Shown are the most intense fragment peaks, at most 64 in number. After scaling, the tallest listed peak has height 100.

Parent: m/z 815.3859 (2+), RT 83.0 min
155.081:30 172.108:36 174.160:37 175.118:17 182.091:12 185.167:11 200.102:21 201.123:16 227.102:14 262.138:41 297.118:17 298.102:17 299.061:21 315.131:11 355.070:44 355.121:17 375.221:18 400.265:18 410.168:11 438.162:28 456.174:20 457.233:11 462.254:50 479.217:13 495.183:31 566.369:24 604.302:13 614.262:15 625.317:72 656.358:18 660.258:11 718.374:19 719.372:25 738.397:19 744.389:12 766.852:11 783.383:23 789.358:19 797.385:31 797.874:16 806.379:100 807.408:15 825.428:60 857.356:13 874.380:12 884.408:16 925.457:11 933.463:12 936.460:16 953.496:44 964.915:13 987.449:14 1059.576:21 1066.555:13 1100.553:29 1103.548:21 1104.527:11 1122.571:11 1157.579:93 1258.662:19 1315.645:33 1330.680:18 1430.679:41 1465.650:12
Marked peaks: 262.138 is y2 +DK, 375.221 is y3 +L, 462.254 is y4 +S, 625.317 is y5 +Y, 738.397 is y6 +I, 825.428 is y7 +S, 953.496 is y8 +Q, 1100.553 is y9 +F, 1157.579 is y10 +G, 1315.645 is y12 +GT, 1430.679 is y13 +D, 200.102 is b2 +QA, 315.131 is b3 +D, 936.460 is y8-17, 182.091 is b2-18, 297.118 is b3-18, 298.102 is b3-17, 355.121 is b4-17, 456.174 is b5-17, 660.258 is b7-17, 874.380 is b9-18, 987.449 is b10-18, 1465.650 is b14-18, 172.108 is a2, 806.379 is parent-18^2+, 201.123 is int. SI
Likeliest peptide: QADGTGFQSIYSLDK
Chance of being right: 99%
Could also be: n/a
PTMs: none | Formula: C71H108N18O26 | Theoretical neutral mass: 1628.7682 Da | Error: -6.7 ppm | Cleavages seen: 11 of 14 | Precursor neutral mass: 1628.757 Da

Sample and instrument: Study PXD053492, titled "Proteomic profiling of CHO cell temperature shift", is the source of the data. Sample source (organism): Cricetulus griseus. Experimental condition: strain: CHO-K1 (monoclonal antibody producing); material: cells; medium: SFM-II; treatment: temperature shift to 31 °C. Digestion of the proteins employed trypsin. Recorded with HCD fragmentation (instrument: Orbitrap Eclipse).